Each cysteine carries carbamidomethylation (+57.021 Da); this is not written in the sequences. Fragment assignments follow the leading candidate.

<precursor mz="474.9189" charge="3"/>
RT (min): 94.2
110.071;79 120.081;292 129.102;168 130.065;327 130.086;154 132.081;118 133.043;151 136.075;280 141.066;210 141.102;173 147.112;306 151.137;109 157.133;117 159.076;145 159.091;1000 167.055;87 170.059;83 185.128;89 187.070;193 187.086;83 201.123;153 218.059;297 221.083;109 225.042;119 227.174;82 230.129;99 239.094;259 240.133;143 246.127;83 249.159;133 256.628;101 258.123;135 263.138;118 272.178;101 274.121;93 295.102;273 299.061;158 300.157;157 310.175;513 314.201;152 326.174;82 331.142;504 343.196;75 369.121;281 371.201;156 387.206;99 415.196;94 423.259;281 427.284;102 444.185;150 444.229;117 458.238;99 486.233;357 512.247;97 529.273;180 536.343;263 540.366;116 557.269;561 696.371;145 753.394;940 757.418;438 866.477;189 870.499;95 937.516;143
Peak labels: y_1 147.11, y_2 310.18, y_3 423.26, y_4 536.34, y_5 696.37, y_6 753.39, y_7 866.48, y_8 937.52, b_2 187.07, b_3 300.16, b_4 486.23, b_5 557.27, y_1-H2O 129.10, y_1-NH3 130.09, a_2 159.08, a_4 458.24, a_5 529.27, internal AL-CO 157.13, internal AL 185.13, internal GC 218.06, internal LL 227.17, internal WA-CO 230.13, internal CL-CO 246.13, internal WA 258.12, internal CL 274.12, internal LGC 331.14, internal CLL 387.21, internal DIW 415.20, internal LGCL 444.23, immonium C(cam) 133.04, immonium Y 136.08, immonium W 159.09
ID: ADIWALGCLLYK
Chance of being right: 0.99
Mass error: -2.0 ppm
Backbone bonds with an ion: 10 of 11
Stretches of unproven order: A1-D2

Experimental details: The origin of the sample is Homo sapiens. Experimental condition: extract: whole proteome; method: triplex SILAC (light/medium/heavy), basic reversed-phase fractionation, Q Exactive; silac mix: light lenalidomide 1 uM, medium lenalidomide 10 uM, heavy DMSO; fraction: 06. Proteins were digested with trypsin. For these spectra the fragmentation method was HCD.